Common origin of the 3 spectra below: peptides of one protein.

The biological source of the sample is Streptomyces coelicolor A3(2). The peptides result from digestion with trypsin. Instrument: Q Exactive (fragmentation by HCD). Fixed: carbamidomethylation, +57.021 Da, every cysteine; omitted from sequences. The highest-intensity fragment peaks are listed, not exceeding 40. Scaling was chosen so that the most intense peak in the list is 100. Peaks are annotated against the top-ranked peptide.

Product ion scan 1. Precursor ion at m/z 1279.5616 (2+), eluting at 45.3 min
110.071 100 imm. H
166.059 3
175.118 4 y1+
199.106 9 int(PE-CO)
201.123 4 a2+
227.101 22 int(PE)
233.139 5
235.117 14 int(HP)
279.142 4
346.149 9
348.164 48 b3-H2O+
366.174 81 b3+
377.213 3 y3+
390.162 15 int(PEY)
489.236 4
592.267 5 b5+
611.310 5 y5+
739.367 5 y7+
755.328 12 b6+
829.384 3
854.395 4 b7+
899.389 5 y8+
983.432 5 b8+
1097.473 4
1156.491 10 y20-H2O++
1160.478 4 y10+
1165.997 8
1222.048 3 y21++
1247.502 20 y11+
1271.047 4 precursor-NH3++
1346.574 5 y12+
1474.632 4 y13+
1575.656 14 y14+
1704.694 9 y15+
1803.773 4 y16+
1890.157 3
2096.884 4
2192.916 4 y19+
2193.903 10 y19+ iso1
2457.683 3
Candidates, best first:
  DIHPEYVETQVSCTCGASFTTR, probability 0.99

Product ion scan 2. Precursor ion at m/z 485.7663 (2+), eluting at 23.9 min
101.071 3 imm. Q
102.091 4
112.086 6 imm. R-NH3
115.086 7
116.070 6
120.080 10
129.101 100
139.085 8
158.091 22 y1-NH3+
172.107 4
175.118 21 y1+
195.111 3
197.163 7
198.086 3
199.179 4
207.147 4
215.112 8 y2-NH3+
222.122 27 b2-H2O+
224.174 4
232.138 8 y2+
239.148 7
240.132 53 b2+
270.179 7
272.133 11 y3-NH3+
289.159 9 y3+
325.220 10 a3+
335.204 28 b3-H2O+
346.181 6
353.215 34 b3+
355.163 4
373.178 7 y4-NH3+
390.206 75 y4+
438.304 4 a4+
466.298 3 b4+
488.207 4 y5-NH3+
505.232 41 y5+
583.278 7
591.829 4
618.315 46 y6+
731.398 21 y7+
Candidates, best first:
  (-17.03)-QKILDTGGR, probability 0.99

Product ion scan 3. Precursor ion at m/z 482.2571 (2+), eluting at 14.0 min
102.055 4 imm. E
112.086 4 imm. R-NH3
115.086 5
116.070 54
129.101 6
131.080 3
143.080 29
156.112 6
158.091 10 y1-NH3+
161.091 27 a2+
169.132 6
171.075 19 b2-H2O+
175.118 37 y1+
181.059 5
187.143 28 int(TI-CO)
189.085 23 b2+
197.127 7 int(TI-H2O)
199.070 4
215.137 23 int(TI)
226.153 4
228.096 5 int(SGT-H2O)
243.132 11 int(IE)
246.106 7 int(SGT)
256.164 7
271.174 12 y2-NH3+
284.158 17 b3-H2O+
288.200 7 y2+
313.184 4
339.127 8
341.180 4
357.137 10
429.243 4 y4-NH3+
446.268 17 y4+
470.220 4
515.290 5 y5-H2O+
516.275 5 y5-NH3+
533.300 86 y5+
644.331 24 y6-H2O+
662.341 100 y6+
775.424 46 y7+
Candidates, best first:
  STIESGTIR, probability 0.99

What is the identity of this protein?
Large ribosomal subunit protein bL31 (rpmE, Q9K4E5).

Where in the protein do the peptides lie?
DIHPEYVETQVSCTCGASFTTR (4-25), STIESGTIR (26-34), QKILDTGGR (49-57).

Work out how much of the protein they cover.
The protein has 74 residues and they cover 40 of them (54%).